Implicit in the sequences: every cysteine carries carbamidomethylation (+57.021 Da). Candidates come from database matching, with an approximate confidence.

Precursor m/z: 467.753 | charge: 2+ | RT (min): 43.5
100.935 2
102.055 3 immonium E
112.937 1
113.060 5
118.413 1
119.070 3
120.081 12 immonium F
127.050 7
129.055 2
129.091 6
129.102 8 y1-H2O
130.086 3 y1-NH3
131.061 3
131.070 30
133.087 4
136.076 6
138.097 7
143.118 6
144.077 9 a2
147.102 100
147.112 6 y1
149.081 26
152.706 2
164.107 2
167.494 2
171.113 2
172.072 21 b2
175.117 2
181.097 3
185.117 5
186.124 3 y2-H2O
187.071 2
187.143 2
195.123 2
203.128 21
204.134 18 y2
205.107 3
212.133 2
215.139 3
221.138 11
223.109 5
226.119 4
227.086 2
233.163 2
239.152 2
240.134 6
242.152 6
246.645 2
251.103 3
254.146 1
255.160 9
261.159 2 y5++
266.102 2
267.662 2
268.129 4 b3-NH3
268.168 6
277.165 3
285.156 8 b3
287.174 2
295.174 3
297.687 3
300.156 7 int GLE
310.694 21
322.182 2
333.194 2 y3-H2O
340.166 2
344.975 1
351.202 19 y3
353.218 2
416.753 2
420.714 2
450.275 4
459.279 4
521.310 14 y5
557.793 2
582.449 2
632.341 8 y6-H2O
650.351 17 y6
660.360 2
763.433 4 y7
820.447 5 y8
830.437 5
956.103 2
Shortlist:
1. NGLEGLFGK (prob. 99%)
Chemical formula: C42H67N11O13 | Intensity explained: 31% | Bonds covered: 7 of 8 | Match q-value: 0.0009 | Precursor neutral mass: 933.491 Da | Order not fixed by the main ion series: G5-L6

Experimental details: Cleaved with trypsin. Mass spectrometer: Q Exactive HF. Fragmentation method: HCD.